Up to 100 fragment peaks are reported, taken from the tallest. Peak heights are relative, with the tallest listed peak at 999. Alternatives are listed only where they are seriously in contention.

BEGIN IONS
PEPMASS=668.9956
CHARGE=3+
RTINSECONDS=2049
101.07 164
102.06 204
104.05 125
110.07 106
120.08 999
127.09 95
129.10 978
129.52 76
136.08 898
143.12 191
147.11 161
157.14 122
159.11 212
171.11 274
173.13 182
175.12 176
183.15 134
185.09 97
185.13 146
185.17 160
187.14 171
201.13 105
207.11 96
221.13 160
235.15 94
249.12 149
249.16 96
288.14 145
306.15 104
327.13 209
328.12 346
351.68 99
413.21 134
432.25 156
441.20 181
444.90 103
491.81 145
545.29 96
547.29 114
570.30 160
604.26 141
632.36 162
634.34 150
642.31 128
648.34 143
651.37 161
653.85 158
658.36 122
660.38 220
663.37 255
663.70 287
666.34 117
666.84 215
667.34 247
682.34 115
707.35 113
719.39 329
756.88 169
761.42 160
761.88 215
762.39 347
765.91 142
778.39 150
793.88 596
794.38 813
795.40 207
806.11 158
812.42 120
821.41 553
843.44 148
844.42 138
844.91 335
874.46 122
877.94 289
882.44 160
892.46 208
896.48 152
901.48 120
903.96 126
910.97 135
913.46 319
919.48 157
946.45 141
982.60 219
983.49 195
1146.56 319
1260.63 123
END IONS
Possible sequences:
1) IGFTPDDIYTSLEM[Oxidation]KMK (confidence 60%)
2) IGFTPDDIYTSLEMKM[Oxidation]K (confidence 35%)
Protein match: Cytochrome-c3 hydrogenase, gamma subunit (DEACI_4123, A0A8S0X7G8); Residues: 240-256; Taxon: Acididesulfobacillus acetoxydans
Fragment assignments for the leading candidate: 102.06 [E immonium]; 104.05 [M immonium]; 120.08 [F immonium]; 129.10 [y1-H2O]; 136.08 [Y immonium]; 143.12 [a2]; 147.11 [y1]; 171.11 [b2]; 288.14 [int(GFT-H2O)]; 306.15 [int(GFT)]; 328.12 [int(PDD)]; 441.20 [int(PDDI)]; 604.26 [int(PDDIY)]; 682.34 [y5]; 761.88 [y13-CH4SO++]; 778.39 [y6-NH3]; 793.88 [y13++]; 794.38 [y13++ isotope]; 795.40 [y6]; 882.44 [y7]; 946.45 [y16++]; 983.49 [y8]; 1146.56 [y9]

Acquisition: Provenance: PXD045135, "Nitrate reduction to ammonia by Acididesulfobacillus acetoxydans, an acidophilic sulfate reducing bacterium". The sample is from Acididesulfobacillus acetoxydans. Acididesulfobacillus acetoxydans, an acidophilic sulfate reducer, was grown with nitrate or sulfate as electron acceptor to find enzymes of dissimilatory nitrate reduction to ammonium. Comparative proteomics of four biological replicates per condition was performed. Conditions of this sample: strain: DSM 29876; material: cells; medium: anoxic basal medium with glycerol and yeast extract; time: mid-exponential phase; treatment: sulfate as electron acceptor (20 mM sulfate). The protease used was trypsin. Acquisition: HCD on Orbitrap Exploris 480.